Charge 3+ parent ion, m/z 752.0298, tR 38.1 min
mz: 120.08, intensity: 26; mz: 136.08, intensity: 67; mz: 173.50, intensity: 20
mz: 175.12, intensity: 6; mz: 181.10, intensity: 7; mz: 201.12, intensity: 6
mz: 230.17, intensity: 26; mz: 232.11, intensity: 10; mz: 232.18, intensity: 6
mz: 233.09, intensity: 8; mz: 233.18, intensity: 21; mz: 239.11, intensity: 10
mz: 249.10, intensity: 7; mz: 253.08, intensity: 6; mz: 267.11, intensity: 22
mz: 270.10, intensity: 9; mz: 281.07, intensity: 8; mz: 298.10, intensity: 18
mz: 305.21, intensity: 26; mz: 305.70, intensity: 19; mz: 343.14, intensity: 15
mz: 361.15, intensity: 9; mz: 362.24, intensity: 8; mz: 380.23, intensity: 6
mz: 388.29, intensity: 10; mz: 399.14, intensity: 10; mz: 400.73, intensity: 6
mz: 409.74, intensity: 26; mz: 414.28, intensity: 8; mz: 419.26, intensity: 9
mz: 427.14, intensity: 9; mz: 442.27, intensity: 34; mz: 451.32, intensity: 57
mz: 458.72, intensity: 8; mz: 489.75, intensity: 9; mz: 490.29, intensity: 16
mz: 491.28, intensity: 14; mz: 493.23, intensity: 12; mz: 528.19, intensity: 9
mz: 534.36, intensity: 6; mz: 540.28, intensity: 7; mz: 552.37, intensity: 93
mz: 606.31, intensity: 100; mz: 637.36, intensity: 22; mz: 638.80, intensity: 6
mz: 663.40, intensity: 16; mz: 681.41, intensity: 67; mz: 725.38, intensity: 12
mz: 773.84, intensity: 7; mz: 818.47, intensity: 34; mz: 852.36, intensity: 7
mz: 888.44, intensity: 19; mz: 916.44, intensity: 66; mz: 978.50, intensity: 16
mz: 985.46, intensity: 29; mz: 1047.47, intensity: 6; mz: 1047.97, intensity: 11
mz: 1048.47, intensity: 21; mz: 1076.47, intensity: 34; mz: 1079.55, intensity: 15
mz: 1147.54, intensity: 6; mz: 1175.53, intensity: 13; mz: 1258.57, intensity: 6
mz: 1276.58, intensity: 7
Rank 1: (tmtpro)-GEDFYC(cam)VTC(cam)HETK(tmtpro)
ID confidence: 0.99
Chemical formula: C85[13C]14H150N20[15N]4O31S2
Monoisotopic mass: 2253.0691 Da
Intensity explained: 72%
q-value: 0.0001
Explained peaks: b3 606.31 | y2 552.37 | y3 681.41 | Y immonium 136.08 | b5 916.44 | y1 451.32 | b6 1076.47 | y4 818.47 | tag ion 305.21 | y4++ 409.74 | F immonium 120.08 | int(HE) 267.11 | a6 1048.47 | a5 888.44 | int(C(cam)H) 298.10 | y3-H2O 663.40 | y5 978.50 | y6 1079.55 | int(C(cam)VT-H2O) 343.14 | b2 491.28 | b7 1175.53 | int(HE-CO) 239.11 | int(TC(cam)H) 399.14 | int(C(cam)HE) 427.14 | int(C(cam)H-CO) 270.10 | int(C(cam)VT) 361.15 | y5++ 489.75 | int(TC(cam)HE) 528.19 | b1 362.24 | int(HE-H2O) 249.10 | b8 1276.58 | y6++ 540.28 | y4-H2O++ 400.73 | b8-H2O 1258.57 | int(VT) 201.12 | a7 1147.54 | y2-H2O 534.36

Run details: Biological source: Rattus norvegicus. Sample details: material: whole brain. The enzyme used for digestion was trypsin. Tandem mass spectra were obtained on Orbitrap Fusion by means of HCD fragmentation.